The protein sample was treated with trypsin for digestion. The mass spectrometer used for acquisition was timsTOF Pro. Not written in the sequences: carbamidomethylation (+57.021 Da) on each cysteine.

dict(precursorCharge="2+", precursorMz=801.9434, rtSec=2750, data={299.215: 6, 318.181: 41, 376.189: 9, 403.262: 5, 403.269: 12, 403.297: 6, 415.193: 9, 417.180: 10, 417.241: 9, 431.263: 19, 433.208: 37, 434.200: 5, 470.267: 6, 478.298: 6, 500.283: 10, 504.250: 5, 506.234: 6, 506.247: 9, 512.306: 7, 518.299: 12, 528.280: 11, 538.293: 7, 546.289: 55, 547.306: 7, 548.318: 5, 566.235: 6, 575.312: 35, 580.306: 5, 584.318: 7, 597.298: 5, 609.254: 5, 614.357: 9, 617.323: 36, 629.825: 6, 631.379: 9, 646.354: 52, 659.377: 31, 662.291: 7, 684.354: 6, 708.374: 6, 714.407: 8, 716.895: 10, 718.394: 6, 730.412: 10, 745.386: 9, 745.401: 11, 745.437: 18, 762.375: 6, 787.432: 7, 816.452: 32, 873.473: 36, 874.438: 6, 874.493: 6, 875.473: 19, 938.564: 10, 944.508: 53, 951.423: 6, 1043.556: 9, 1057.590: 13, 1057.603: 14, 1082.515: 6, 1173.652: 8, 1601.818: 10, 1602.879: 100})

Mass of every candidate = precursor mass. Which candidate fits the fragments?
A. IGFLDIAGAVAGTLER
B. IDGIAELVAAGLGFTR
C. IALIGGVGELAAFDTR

Option A, IGFLDIAGAVAGTLER.

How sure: very strong
Marked peaks:
* 1602.879 = parent+
* 546.289 = b5+
* 944.508 = y10+
* 646.354 = y6+
* 318.181 = b3+
* 433.208 = int. GFLD
* 873.473 = y9+
* 575.312 = y5+
* 816.452 = y8+
* 659.377 = b6+
* 431.263 = b4+
* 1057.603 = y11+
* 403.269 = a4+
* 518.299 = y4+
* 528.280 = b5-H2O+
* 745.401 = y15++
* 730.412 = b7+
* 500.283 = y4-H2O+
* 716.895 = y14++
* 631.379 = a6+
* 417.241 = y3+
* 787.432 = b8+
* 708.374 = y14-NH3++